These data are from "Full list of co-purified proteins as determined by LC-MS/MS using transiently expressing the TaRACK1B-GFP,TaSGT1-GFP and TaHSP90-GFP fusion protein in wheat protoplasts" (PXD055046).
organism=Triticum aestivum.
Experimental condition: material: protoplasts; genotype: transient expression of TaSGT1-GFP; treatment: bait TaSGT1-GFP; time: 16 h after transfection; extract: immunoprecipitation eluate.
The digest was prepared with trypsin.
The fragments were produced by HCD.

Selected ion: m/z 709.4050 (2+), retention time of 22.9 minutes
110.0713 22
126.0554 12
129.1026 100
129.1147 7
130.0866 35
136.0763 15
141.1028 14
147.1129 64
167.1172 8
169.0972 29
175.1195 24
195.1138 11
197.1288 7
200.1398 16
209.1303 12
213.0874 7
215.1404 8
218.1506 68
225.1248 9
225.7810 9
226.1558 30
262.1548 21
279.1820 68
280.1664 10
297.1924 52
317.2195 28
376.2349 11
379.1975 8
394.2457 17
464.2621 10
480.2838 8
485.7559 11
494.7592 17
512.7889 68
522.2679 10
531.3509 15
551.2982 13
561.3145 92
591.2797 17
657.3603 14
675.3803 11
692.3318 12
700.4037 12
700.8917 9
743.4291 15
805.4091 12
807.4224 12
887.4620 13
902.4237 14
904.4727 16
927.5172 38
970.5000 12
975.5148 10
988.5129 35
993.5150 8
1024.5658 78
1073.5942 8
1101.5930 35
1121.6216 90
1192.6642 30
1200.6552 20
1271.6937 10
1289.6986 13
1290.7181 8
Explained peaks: 147.11 y1 +K, 218.15 y2 +A, 317.22 y3 +V, 531.35 y5 +TI, 743.43 y7 +PD, 927.52 y9 +PS, 464.26 y9^2, 1024.57 y10 +P, 512.79 y10^2, 1121.62 y11 +P, 561.31 y11^2, 1192.66 y12 +A, 1289.70 y13 +P, 226.16 b2 +KP, 297.19 b3 +A, 394.25 b4 +P, 675.38 b7 +PPS, 887.46 b9 +PD, 988.51 b10 +T, 494.76 b10^2, 1101.59 b11 +I, 551.30 b11^2, 1200.66 b12 +V, 1271.69 b13 +A, 129.10 y1-H2O, 130.09 y1-NH3, 200.14 y2-H2O, 209.13 b2-NH3, 279.18 b3-H2O, 280.17 b3-NH3, 376.23 b4-H2O, 970.50 b10-H2O, 485.76 b10-H2O^2, 1073.59 a11, 700.40 precursor-H2O^2, 700.89 precursor-NH3^2, 141.10 int. PA-CO, 167.12 int. PP-CO, 169.10 int. PA, 195.11 int. PP, 197.13 int. TI-H2O, 213.09 int. PD, 215.14 int. TI, 379.20 int. PPPS, 591.28 int. PPPSPD
Proposed sequence: KPAPPPSPDTIVAK (near certain)
Bond coverage: 11 of 13 | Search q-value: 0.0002 | Measured neutral mass: 1416.795 Da | Order not shown by the fragments: P6-S7, P8-D9